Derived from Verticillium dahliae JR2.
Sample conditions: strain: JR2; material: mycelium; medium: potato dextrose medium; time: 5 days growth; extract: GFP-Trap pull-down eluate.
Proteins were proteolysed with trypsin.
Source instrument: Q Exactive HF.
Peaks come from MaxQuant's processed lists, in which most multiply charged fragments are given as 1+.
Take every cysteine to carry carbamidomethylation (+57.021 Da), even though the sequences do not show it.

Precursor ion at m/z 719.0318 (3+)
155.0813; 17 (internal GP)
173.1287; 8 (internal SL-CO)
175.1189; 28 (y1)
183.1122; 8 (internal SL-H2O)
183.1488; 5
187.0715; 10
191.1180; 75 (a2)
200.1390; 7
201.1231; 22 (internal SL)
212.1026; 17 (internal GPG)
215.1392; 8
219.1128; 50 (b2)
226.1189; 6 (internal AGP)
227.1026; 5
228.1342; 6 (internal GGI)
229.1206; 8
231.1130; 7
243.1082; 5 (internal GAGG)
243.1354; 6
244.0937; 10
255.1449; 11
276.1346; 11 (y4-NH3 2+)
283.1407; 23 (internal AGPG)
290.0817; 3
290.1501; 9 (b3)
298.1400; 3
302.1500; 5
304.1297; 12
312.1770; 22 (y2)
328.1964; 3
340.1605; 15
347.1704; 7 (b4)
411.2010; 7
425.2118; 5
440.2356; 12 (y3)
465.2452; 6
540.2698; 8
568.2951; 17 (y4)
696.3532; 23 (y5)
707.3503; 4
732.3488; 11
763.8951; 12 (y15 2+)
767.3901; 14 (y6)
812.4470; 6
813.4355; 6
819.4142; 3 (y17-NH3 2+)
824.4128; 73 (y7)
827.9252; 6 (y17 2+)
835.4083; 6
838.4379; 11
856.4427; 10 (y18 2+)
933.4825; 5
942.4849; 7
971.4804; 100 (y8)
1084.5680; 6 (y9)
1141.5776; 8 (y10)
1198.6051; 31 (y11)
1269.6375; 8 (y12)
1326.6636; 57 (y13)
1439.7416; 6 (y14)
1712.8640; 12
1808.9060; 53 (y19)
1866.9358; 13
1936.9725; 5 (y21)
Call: AFAGPGGASLGAGGIFGAQQQHR
Match confidence: very strong
Alternatives: -
Modifications: none
Calculated mass: 2154.0719 Da
Error: +0.8 ppm
Intensity explained: 77%
Backbone bonds with an ion: 20 of 22
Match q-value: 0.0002
Observed mass: 2154.074 Da